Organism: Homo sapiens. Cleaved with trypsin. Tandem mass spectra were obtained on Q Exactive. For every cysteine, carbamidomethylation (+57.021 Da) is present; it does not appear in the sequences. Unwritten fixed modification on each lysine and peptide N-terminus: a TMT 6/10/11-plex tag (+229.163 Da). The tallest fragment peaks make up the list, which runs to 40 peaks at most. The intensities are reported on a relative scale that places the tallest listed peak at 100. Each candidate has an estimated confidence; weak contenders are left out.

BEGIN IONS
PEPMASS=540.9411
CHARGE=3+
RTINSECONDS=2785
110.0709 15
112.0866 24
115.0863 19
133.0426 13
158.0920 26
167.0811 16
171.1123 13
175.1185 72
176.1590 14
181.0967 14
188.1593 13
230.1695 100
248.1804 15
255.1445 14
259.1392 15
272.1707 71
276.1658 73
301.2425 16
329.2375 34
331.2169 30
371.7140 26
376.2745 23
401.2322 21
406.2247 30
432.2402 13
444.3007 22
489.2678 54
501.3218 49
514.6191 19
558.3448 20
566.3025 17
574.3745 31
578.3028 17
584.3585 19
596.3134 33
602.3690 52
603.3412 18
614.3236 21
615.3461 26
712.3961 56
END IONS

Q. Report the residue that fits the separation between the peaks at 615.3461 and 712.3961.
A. The step is 97.0500; proline (P) has residue mass 97.0528 and matches it.

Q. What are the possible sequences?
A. VCPRS(ph)PPLETR
P(correct): 99%

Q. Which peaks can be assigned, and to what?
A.
m/z 175.1185: y1 +R
m/z 276.1658: y2 +T
m/z 615.3461: y5 +PLE
m/z 712.3961: y6 +P
m/z 329.2375: b1 +V
m/z 489.2678: b2 +C
m/z 371.7140: b4++ +PR
m/z 158.0920: y1-NH3
m/z 259.1392: y2-NH3
m/z 406.2247: b5-H3PO4++
m/z 301.2425: a1
m/z 112.0866: imm(R-NH3)
m/z 133.0426: imm(C(cam))
m/z 230.1695: tag ion